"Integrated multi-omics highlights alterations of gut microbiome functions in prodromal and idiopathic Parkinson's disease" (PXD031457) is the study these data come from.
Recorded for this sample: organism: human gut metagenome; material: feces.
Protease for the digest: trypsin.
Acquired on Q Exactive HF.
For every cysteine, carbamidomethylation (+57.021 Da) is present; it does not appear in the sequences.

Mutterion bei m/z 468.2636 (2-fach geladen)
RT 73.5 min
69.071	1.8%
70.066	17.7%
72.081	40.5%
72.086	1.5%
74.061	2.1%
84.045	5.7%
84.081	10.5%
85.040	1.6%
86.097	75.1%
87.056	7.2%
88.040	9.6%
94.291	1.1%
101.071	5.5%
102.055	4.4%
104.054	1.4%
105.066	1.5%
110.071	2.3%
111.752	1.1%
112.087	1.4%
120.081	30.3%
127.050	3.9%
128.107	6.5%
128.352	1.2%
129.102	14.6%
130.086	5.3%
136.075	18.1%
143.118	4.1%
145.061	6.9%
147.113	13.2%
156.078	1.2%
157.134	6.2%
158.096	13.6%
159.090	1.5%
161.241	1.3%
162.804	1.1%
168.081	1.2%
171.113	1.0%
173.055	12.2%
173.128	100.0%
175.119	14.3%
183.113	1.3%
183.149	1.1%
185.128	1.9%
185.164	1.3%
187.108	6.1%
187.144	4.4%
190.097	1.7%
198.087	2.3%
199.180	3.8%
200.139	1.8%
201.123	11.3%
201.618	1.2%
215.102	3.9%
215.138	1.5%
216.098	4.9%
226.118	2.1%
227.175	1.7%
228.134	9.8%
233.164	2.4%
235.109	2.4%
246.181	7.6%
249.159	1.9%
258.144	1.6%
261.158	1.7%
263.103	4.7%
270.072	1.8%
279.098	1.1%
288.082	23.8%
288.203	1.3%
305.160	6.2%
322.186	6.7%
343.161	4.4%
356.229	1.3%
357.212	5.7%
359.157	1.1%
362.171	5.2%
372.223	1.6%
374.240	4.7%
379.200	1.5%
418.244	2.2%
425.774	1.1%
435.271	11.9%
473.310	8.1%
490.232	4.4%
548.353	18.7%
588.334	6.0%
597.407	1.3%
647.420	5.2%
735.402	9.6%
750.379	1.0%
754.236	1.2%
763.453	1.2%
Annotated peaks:
147.113 y(1)+
246.181 y(2)+
374.240 y(3)+
473.310 y(4)+
588.334 y(5)+
735.402 y(6)+
201.123 b(2)+
129.102 y(1)-H2O+
130.086 y(1)-NH3+
356.229 y(3)-H2O+
357.212 y(3)-NH3+
183.113 b(2)-H2O+
173.128 a(2)+
187.108 int(DV-CO)
200.139 int(VQ-CO)
215.102 int(DV)
228.134 int(VQ)
233.164 int(IF-CO)
235.109 int(FD-CO)
261.158 int(IF)
263.103 int(FD)
343.161 int(DVQ)
362.171 int(FDV)
490.232 int(FDVQ)
72.081 Imm-V
84.045 Imm-Q-NH3
84.081 Imm-K-NH3
86.097 Imm-L/I
88.040 Imm-D
101.071 Imm-Q
120.081 Imm-F
Peptide call: SIFDVQVK
Confidence: medium
Other possibilities: SLFDVQVK (very low)
Observed mass: 934.513 Da